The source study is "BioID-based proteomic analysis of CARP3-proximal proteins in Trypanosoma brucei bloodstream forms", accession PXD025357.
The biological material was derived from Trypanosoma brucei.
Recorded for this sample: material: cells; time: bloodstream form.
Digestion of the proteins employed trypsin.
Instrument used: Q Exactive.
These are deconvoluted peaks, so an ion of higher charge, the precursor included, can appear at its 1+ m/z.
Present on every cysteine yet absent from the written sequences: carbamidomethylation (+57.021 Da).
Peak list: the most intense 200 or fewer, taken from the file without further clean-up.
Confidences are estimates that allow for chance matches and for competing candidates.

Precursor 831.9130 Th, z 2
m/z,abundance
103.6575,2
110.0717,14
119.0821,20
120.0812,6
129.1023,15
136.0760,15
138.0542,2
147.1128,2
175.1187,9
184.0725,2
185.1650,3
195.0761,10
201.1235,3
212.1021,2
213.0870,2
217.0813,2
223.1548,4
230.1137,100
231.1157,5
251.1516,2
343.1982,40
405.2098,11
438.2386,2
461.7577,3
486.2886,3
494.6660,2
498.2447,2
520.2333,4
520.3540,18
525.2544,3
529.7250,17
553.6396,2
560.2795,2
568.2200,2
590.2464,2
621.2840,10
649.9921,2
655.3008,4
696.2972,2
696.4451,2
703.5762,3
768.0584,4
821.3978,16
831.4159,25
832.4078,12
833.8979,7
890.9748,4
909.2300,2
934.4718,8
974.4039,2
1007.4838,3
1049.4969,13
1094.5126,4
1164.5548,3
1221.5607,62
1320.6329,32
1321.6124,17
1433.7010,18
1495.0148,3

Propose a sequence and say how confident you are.
1. TQIVGDDLTVTN(deam)TER [0.99]

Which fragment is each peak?
y1 175.1187, internal-TV 201.1235, b2-H2O 212.1021, b2-NH3 213.0870, internal-TN(deam) 217.0813, b2 230.1137, b2+i 231.1157, b3 343.1982, y3 405.2098, y4 520.2333, y9(2+) 525.2544, y5 621.2840, y7 821.3978, y8 934.4718, y9 1049.4969, y10 1164.5548, y11 1221.5607, y12 1320.6329, y13 1433.7010